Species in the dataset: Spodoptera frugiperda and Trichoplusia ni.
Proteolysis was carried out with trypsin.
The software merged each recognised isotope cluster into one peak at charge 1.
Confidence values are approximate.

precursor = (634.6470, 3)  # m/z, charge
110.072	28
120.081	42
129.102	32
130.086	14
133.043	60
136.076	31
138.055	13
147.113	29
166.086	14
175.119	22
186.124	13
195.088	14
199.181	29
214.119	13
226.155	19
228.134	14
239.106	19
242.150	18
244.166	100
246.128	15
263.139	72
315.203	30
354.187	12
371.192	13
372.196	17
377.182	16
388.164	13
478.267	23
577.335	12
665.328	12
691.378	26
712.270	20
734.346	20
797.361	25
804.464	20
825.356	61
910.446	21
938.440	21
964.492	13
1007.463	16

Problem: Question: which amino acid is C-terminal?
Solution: It is lysine (K).

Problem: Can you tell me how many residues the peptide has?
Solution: Number of residues: 16.

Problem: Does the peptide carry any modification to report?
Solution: Yes, report carbamidomethylation on C7 and carbamidomethylation on C9.

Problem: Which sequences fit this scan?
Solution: {"IIGHEDC(cam)LC(cam)LNVYAPK": 0.99}

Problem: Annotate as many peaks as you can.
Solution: y1+ = 147.11; y2+ = 244.17; y3+ = 315.20; y4+ = 478.27; y5+ = 577.34; y6+ = 691.38; y7+ = 804.46; y8+ = 964.49; b6+ = 665.33; b7+ = 825.36; b8+ = 938.44; y1-H2O+ = 129.10; y1-NH3+ = 130.09; y2-H2O+ = 226.16; a2+ = 199.18; a7+ = 797.36; a8+ = 910.45; internal NV-CO = 186.12; internal GH = 195.09; internal NV = 214.12; internal LN = 228.13; internal VY = 263.14; internal NVY = 377.18; internal C(cam)LN = 388.16; immonium H = 110.07; immonium C(cam) = 133.04; immonium Y = 136.08

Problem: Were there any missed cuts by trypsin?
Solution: There are none.